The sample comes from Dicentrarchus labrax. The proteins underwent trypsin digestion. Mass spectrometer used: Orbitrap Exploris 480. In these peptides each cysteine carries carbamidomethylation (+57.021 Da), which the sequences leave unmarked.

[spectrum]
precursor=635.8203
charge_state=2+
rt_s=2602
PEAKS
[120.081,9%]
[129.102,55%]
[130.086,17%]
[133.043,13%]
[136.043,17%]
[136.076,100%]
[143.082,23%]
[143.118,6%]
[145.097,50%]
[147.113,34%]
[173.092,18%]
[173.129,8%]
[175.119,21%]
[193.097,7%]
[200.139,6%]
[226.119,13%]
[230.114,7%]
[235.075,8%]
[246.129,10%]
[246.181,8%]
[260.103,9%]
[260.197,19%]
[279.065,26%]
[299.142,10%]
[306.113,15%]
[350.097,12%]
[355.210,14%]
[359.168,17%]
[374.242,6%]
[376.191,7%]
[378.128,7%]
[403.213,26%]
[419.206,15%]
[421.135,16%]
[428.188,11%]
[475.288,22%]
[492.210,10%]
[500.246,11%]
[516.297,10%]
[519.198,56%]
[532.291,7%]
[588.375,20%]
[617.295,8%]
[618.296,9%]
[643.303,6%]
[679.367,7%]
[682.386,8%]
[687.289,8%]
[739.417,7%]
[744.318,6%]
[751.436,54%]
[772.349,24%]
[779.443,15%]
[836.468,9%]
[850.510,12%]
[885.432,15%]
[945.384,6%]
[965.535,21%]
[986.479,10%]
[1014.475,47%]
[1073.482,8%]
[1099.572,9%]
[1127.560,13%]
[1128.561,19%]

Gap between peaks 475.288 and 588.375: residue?
The distance between the peaks is 113.087, which fits the residue mass of leucine or isoleucine (L/I), 113.084.

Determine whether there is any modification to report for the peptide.
Yes, modified as follows: dioxidation on M3.

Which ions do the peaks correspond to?
y1-H2O	129.102
y1-NH3	130.086
imm. Y	136.076
b2	143.082
y1	147.113
y2	246.181
b3	306.113
y3	374.242
b4	421.135
y4	475.288
y5	588.375
y6	751.436
y7	850.510
y8	965.535
y9	1128.561

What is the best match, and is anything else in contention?
AAM[Dioxidation]DVYLTQVK
Match confidence: probable

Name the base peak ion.
m/z 136.076 corresponds to imm. Y, i.e. the immonium ion of tyrosine.

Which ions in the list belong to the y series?
y1, y2, y3, y4, y5, y6, y7, y8 and y9.

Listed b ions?
b2, b3 and b4.